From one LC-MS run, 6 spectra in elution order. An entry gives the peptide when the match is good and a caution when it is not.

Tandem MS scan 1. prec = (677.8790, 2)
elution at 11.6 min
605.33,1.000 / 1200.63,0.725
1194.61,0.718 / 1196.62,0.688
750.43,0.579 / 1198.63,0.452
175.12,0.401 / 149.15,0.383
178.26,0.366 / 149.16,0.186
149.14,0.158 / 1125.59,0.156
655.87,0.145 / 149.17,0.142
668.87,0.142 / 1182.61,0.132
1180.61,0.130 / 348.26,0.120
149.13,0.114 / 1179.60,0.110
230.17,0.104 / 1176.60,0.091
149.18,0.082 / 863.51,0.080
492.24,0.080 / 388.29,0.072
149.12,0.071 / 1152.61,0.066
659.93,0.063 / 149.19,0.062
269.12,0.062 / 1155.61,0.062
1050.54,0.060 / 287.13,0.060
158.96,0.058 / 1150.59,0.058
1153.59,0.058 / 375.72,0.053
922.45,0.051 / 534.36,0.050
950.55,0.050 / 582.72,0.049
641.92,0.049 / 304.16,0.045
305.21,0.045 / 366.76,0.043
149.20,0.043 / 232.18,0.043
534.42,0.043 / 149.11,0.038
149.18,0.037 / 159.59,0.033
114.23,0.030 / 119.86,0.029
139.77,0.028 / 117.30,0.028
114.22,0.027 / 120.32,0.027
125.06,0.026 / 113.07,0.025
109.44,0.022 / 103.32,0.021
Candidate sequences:
  K(+304.21)TTDISTER, favoured
  (+304.21)-KTTDISTER, outside chance
Source protein: Titin (Ttn, A2ASS6)
Position in protein: 794-802
Observed mass: 1353.743 Da
Matched peaks (first sequence): y(1) 175.12, y(2)-NH3 287.13, y(2) 304.16, tag ion 305.21, b(4)^2+ 375.72, y(4) 492.24, b(2) 534.36, y(5) 605.33, precursor-H2O^2+ 668.87, b(4) 750.43, b(5) 863.51, y(8) 922.45, b(6) 950.55

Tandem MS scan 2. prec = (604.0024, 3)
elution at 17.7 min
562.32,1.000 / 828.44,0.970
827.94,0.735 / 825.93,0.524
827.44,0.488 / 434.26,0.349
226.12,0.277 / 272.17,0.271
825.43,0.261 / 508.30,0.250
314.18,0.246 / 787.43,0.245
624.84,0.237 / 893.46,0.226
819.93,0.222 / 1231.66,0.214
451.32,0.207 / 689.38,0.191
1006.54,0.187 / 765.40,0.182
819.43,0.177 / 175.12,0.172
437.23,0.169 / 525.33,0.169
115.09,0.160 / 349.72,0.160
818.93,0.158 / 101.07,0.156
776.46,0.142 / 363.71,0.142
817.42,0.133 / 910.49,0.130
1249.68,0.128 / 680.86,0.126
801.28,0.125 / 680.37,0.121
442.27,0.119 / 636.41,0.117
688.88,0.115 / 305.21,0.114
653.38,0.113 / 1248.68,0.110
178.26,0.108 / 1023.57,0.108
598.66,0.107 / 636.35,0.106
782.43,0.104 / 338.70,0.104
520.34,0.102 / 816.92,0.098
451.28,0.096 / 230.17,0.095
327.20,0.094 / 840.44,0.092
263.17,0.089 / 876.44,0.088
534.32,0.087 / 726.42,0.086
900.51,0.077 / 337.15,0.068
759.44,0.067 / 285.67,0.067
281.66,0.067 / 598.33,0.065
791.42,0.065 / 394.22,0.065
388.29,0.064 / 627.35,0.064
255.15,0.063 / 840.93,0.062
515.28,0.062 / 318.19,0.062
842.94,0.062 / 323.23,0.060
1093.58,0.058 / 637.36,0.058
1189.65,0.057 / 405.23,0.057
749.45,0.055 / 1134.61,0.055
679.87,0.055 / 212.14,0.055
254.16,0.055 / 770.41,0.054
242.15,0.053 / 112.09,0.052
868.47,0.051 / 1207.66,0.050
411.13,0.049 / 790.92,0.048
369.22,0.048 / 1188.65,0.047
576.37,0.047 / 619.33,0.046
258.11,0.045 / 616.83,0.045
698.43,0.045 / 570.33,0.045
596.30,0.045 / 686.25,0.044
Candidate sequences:
  (+304.21)-EQPQLQQ(+0.98)QPRPR, probable
Elemental formula: C71[13C]7H129N23[15N]2O24
Precursor error: +2.0 ppm
Matched intensity: 41%
Bonds covered: 9 of 11
Source protein: Hydroxysteroid dehydrogenase-like protein 2 (Hsdl2, Q2TPA8)
Position in protein: 351-362
Observed mass: 1808.985 Da
Matched peaks: Q immonium 101.07, R-NH3 immonium 112.09, y(1) 175.12, y(2)-H2O 254.16, y(2)-NH3 255.15, y(4)^2+ 263.17, y(2) 272.17, tag ion 305.21, y(5)^2+ 327.20, b(1) 434.26, y(4)-NH3 508.30, y(4) 525.33, a(2) 534.32, b(2) 562.32, internal PQLQQ(+0.98) 596.30, precursor-NH3^3+ 598.33, precursor-NH3^3+ isotope 598.66, y(10)^2+ 624.84, y(5) 653.38, y(11)-NH3^2+ 680.37, y(11)-NH3^2+ isotope 680.86, y(11)^2+ 688.88, y(11)^2+ isotope 689.38, a(4) 759.44, y(6)-NH3 765.40, y(6) 782.43, b(4) 787.43, y(7)-NH3 893.46, b(5) 900.51, y(7) 910.49, y(8)-NH3 1006.54, y(8) 1023.57, y(9)-NH3 1134.61, y(10)-NH3 1231.66, y(10) 1248.68, y(10) isotope 1249.68

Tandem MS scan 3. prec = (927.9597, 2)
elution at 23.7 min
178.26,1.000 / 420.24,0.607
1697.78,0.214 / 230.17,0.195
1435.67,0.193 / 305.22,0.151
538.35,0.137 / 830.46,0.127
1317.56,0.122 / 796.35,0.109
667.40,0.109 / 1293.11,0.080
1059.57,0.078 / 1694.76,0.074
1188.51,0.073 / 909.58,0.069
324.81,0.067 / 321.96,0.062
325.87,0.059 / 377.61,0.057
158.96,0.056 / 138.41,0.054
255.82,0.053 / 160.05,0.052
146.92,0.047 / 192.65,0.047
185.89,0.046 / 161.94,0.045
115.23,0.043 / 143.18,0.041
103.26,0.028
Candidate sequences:
  (+304.21)-N(+0.98)C(+57.02)SETQYESK(+304.21), secure
Elemental formula: C65[13C]14H125N15[15N]4O29S
Precursor error: +4.6 ppm
Matched intensity: 42%
Bonds covered: 5 of 9
Source protein: 14-3-3 protein gamma (Ywhag, P61982)
Position in protein: 111-120
Observed mass: 1853.905 Da
Matched peaks: tag ion 305.22, b(1) 420.24, y(2) 538.35, y(3) 667.40, b(4) 796.35, y(4) 830.46, y(6) 1059.57, b(7) 1188.51, b(8) 1317.56, y(9) 1435.67

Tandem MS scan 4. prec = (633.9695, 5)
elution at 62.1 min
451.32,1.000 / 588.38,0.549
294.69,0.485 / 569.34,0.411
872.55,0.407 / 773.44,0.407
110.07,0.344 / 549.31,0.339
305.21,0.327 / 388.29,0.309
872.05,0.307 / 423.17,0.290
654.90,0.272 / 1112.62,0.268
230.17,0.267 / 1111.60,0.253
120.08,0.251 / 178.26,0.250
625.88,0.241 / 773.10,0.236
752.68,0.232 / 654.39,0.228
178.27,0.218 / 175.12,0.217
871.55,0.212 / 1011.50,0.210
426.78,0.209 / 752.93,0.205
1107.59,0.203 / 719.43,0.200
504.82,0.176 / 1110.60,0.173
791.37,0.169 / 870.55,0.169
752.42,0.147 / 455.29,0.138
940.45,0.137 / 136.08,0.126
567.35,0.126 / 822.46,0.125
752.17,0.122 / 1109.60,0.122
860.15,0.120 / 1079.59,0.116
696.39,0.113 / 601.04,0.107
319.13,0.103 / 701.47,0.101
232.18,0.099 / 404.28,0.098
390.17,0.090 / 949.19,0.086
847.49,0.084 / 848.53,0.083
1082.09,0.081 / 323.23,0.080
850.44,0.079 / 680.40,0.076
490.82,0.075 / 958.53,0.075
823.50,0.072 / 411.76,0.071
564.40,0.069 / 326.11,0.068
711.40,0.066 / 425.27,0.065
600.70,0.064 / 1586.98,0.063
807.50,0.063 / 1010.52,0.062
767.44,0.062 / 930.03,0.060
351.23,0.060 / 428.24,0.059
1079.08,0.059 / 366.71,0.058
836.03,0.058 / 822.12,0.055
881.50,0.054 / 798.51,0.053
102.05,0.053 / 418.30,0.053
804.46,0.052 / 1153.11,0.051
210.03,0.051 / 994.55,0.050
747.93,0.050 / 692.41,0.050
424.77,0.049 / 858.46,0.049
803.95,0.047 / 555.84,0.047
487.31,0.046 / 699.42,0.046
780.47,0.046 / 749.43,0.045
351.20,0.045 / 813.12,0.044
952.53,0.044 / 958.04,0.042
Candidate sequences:
  (+304.21)-K(+304.21)DGVELGPSDK(+304.21)YDFLHK(+304.21) at M+1, secure
Elemental formula: C120[13C]28H234N26[15N]8O40
Matched intensity: 45%
Bonds covered: 12 of 16
Source protein: Obscurin (Obscn, A2AAJ9)
Position in protein: 3113-3129
Observed mass: 3164.811 Da (M+1 peak)
Matched peaks: E immonium 102.05, H immonium 110.07, F immonium 120.08, Y immonium 136.08, y(2)^2+ 294.69, tag ion 305.21, y(3)^2+ 351.23, y(4)^2+ 424.77, y(4)^2+ isotope 425.27, b(2)^2+ 426.78, y(1) 451.32, b(3)^2+ 455.29, b(4)^2+ 504.82, b(5)^2+ 569.34, y(2) 588.38, b(6)^2+ 625.88, b(7)^2+ 654.39, b(7)^2+ isotope 654.90, b(11)^3+ 680.40, y(3) 701.47, internal DK(+304.21)Y 711.40, b(13)^3+ 773.10, b(13)^3+ isotope 773.44, b(10)^2+ 803.95, b(10)^2+ isotope 804.46, b(14)^3+ 822.12, b(14)^3+ isotope 822.46, y(4) 848.53, internal K(+304.21)YDF 858.46, y(11)^2+ 958.04, y(11)^2+ isotope 958.53, internal PSDK(+304.21)YD 1010.52, y(6)-NH3 1109.60, y(6)-NH3 isotope 1110.60

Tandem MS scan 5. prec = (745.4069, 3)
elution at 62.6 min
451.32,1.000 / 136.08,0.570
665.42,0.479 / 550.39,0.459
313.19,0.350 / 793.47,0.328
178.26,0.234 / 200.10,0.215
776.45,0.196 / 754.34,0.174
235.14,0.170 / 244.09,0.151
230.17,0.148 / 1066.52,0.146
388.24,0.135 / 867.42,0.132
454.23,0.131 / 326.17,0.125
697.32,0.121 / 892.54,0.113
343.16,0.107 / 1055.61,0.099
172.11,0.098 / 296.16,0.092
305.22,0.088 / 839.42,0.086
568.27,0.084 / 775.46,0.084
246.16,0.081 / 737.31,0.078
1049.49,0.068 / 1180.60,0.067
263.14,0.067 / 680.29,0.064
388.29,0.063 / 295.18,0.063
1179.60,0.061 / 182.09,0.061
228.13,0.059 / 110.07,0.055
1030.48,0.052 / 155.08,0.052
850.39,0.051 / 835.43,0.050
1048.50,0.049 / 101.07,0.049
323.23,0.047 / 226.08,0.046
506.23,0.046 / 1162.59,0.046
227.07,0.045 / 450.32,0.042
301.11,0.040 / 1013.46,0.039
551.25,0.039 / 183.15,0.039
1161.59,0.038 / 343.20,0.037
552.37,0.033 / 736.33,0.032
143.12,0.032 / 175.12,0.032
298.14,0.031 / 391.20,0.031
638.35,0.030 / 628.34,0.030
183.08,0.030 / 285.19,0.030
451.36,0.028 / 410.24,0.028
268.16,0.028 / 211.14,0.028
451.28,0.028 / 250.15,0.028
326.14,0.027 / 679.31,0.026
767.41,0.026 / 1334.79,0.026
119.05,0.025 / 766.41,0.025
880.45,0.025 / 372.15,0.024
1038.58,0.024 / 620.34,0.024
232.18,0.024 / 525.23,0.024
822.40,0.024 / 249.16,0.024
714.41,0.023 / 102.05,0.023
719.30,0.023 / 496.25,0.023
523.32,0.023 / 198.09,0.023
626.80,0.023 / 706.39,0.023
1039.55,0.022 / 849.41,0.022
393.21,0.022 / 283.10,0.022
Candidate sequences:
  QAIPLDQNEGIYVQDVK(+304.21), secure
Elemental formula: C93[13C]7H161N23[15N]2O32
Precursor error: +3.3 ppm
Matched intensity: 74%
Bonds covered: 14 of 16
Source protein: Major vault protein (Mvp, Q9EQK5)
Position in protein: 378-394
Observed mass: 2233.199 Da
Matched peaks: a(1) 101.07, E immonium 102.05, Y immonium 136.08, a(2) 172.11, b(2)-H2O 182.09, b(2)-NH3 183.08, internal IP-CO 183.15, b(2) 200.10, internal IP 211.14, internal VQ 228.13, internal YV-CO 235.14, internal DQ 244.09, internal YV 263.14, internal NEG-H2O 283.10, a(3) 285.19, b(3)-H2O 295.18, b(3)-NH3 296.16, internal NEG 301.11, tag ion 305.22, b(3) 313.19, internal PLD 326.17, internal VQD 343.16, internal QNE 372.15, y(4)-H2O^2+ 388.24, internal YVQ 391.20, b(4)-NH3 393.21, b(4) 410.24, y(1) 451.32, internal PLDQ 454.23, internal YVQD 506.23, b(5) 523.32, y(2) 550.39, internal PLDQN 568.27, b(6)-H2O 620.34, b(6) 638.35, y(3) 665.42, internal PLDQNE 697.32, b(7) 766.41, y(4)-H2O 775.46, y(4)-NH3 776.45, y(4) 793.47, b(8) 880.45, y(5) 892.54, y(6)-NH3 1038.58, b(10)-H2O 1048.50, b(10)-NH3 1049.49, y(6) 1055.61, b(10) 1066.52, b(11)-H2O 1161.59, b(11)-H2O isotope 1162.59, b(11) 1179.60, b(11) isotope 1180.60

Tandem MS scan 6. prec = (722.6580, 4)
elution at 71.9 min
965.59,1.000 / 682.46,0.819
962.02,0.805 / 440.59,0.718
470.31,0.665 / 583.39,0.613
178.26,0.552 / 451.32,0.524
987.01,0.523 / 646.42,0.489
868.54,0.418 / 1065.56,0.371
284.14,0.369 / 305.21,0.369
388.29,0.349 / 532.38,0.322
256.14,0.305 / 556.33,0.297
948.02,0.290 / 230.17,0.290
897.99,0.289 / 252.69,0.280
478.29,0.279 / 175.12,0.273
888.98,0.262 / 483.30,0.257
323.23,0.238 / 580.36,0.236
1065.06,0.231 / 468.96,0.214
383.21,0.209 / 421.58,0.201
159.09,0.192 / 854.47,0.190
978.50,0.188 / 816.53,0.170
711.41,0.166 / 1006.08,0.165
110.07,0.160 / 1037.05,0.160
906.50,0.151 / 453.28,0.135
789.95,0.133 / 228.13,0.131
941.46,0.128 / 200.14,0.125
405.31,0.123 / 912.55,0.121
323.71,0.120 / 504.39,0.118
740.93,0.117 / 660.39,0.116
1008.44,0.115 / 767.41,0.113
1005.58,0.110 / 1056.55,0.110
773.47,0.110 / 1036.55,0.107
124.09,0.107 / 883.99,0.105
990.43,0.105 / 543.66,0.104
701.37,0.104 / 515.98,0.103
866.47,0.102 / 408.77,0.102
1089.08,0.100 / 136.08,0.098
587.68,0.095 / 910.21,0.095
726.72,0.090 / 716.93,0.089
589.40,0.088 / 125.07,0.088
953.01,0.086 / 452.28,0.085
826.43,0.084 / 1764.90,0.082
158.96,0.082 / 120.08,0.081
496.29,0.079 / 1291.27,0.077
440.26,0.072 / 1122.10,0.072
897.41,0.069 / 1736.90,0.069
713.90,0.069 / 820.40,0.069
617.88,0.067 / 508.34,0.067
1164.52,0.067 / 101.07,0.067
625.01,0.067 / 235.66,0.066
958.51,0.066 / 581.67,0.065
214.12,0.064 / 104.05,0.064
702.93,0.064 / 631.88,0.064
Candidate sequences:
  K(+304.21)VNLGVGAYRTDESQPWVLPVVR, secure
Elemental formula: C125[13C]7H212N34[15N]2O36
Precursor error: -0.4 ppm
Matched intensity: 56%
Bonds covered: 15 of 22
Source protein: Aspartate aminotransferase, cytoplasmic (Got1, P05201)
Position in protein: 33-55
Observed mass: 2886.603 Da
Matched peaks: Q immonium 101.07, Y immonium 136.08, W immonium 159.09, y(1) 175.12, internal NL-CO 200.14, internal VN 214.12, internal NL 228.13, y(4)^2+ 235.66, internal PW-CO 256.14, internal PW 284.14, tag ion 305.21, b(3)^2+ 323.71, internal PWV 383.21, a(1) 405.31, b(5)^2+ 408.77, y(4)-NH3 453.28, y(4) 470.31, y(8)^2+ 483.30, internal PWVL 496.29, a(2) 504.39, b(2) 532.38, y(5) 583.39, b(3) 646.42, y(6) 682.46, b(12)^2+ 789.95, b(5) 816.53, b(13)^2+ 854.47, y(7) 868.54, b(14)-H2O^2+ 888.98, b(14)^2+ 897.99, b(15)-H2O^2+ 953.01, y(16)^2+ 958.51, b(15)^2+ 962.02, y(8) 965.59, y(17)-NH3^2+ 978.50, y(17)^2+ 987.01, y(18)^2+ 1036.55, y(18)^2+ isotope 1037.05, y(19)-NH3^2+ 1056.55, y(19)^2+ 1065.06, y(19)^2+ isotope 1065.56

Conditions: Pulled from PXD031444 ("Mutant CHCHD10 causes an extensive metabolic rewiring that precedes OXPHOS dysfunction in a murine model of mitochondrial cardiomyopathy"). Sample from Mus musculus. The sample: material: heart. The proteins underwent trypsin digestion. Fragmentation was carried out by HCD, with Orbitrap Fusion Lumos as the instrument.